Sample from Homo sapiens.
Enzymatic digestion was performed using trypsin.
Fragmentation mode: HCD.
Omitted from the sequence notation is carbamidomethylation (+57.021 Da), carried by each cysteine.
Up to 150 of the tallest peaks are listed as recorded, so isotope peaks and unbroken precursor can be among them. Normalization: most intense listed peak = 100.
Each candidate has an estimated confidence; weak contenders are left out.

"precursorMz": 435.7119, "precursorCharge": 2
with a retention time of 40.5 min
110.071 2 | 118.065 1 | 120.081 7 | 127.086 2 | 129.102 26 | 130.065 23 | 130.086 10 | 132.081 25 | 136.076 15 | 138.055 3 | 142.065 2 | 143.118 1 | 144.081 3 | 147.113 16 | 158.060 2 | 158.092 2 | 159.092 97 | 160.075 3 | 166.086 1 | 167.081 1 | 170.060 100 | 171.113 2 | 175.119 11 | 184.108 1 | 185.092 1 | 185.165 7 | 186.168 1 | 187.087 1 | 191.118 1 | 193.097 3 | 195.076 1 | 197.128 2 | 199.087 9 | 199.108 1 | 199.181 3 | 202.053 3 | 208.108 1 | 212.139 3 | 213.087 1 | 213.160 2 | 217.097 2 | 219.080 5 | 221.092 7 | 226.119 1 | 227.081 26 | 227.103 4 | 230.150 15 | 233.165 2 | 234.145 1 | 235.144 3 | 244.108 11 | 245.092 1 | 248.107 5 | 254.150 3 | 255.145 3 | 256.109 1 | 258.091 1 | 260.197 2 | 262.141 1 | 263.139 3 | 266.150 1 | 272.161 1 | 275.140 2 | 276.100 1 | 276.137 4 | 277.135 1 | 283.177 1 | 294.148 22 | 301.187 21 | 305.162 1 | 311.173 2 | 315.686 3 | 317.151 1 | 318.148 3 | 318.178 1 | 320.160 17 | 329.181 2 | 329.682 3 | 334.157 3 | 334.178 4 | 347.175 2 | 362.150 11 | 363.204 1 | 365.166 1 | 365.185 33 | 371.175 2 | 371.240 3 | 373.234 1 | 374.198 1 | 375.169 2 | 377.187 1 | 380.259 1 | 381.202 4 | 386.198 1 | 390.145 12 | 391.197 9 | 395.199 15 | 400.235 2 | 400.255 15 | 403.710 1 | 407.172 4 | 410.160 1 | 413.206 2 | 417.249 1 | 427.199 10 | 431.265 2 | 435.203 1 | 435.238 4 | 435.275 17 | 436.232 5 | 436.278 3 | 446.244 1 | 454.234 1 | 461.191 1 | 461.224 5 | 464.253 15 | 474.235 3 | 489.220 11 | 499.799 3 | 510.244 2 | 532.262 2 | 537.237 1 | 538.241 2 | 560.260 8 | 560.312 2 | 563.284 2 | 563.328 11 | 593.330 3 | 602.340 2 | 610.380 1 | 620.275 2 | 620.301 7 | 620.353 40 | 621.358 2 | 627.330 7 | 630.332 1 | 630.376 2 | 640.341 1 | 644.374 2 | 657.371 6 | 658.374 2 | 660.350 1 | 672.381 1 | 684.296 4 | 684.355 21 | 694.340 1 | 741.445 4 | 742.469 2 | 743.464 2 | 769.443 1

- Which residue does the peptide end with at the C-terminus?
  Residue: lysine (K).

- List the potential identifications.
  1. WGYVAM(ox)K - almost certain, 99%

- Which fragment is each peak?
  129.102 -> y1-H2O; 130.086 -> y1-NH3; 136.076 -> Imm-Y; 147.113 -> y1; 159.092 -> Imm-W; 230.150 -> y2-CH4SO; 244.108 -> b2; 276.137 -> y2-H2O; 294.148 -> y2; 301.187 -> y3-CH4SO; 318.148 -> VAM(ox) internal; 320.160 -> GYV internal; 334.157 -> y6-NH3(2+); 334.178 -> YVA internal; 347.175 -> y3-H2O; 365.185 -> y3; 391.197 -> GYVA internal; 400.255 -> y4-CH4SO; 403.710 -> precursor-CH4SO(2+); 407.172 -> b3; 427.199 -> precursor-NH3(2+); 446.244 -> y4-H2O; 464.253 -> y4

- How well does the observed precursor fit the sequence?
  -1.5 ppm, based on a calculated m/z of 435.7126.

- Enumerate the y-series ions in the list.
  y1, y2, y3 and y4.

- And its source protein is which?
  Sterol O-acyltransferase 1 (SOAT1, P35610), residues 320 to 326.

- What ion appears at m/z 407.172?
  The ion b3 accounts for m/z 407.172: the first 3 residues (WGY), charge 1+.